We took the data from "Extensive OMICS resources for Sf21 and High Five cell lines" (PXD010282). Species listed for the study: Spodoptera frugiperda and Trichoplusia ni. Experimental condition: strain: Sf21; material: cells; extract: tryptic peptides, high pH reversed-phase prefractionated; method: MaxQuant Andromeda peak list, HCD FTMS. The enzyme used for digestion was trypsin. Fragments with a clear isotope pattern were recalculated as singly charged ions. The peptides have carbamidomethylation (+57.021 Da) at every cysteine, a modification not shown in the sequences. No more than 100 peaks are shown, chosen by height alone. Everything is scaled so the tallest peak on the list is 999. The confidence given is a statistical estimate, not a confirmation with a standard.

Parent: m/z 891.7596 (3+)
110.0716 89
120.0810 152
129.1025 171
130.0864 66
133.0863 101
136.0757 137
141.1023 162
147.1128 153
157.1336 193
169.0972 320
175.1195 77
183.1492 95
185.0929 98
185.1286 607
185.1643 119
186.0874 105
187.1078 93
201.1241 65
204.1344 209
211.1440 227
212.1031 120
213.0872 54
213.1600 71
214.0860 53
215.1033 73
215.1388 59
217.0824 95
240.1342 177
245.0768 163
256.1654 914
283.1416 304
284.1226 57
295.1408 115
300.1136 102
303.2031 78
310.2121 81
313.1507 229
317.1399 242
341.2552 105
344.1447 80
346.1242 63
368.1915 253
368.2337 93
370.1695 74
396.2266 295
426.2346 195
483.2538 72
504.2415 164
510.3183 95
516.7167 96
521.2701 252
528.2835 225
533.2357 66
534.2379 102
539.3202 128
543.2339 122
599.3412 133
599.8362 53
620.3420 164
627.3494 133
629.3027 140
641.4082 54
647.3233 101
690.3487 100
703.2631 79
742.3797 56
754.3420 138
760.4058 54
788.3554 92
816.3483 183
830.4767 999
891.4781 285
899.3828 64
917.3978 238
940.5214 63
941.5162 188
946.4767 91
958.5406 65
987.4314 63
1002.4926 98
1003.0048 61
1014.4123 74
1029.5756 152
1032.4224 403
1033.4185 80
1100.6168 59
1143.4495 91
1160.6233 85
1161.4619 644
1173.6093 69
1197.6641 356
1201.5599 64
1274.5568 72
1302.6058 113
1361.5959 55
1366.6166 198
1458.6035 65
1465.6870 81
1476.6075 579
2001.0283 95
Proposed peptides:
- CRPECLTDELSDPAAQPLVW[Dioxidation]VGK | 0.90
Modified residues: dioxidation on W20 | Formula: C114H181N31O39S2 | Mass error: -0.2 ppm | Intensity explained: 58% | Bonds covered: 19 of 22 | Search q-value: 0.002 | Precursor neutral mass: 2672.257 Da
Fragment matches: y7 (830.4767) | b9 (1161.4619) | b12 (1476.6075) | b8 (1032.4224) | y11 (1197.6641) | internal PA (169.0972) | internal PAAQ (368.1915) | y4 (521.2701) | b2 (317.1399) | b7 (917.3978) | internal PL (211.1440) | internal PLVW[Dioxidation] (528.2835) | y2 (204.1344) | y8-NH3 (941.5162) | b6 (816.3483) | internal PAA (240.1342) | y1-H2O (129.1025) | y4-NH3 (504.2415) | y5 (620.3420) | internal DE (245.0768) | internal PA-CO (141.1023) | y1 (147.1128) | y9 (1029.5756) | y11++ (599.3412) | internal PLVW[Dioxidation]V (627.3494) | b4 (543.2339) | internal LV-CO (185.1643) | b2-NH3 (300.1136) | internal DP-CO (185.0929) | b8++ (516.7167) | internal TD (217.0824) | internal PL-CO (183.1492) | y2-NH3 (187.1078) | a6 (788.3554) | b9-H2O (1143.4495) | internal PLV (310.2121) | b8 iso1 (1033.4185) | b5 (703.2631) | y3 (303.2031) | b8-H2O (1014.4123) | b10 (1274.5568) | internal LV (213.1600) | y1-NH3 (130.0864) | y8 (958.5406) | b12-H2O (1458.6035) | internal LS (201.1241) | b7-H2O (899.3828) | internal TDE (346.1242) | internal LT (215.1388) | y10 (1100.6168) | internal DPA (284.1226) | b11 (1361.5959) | internal DP (213.0872)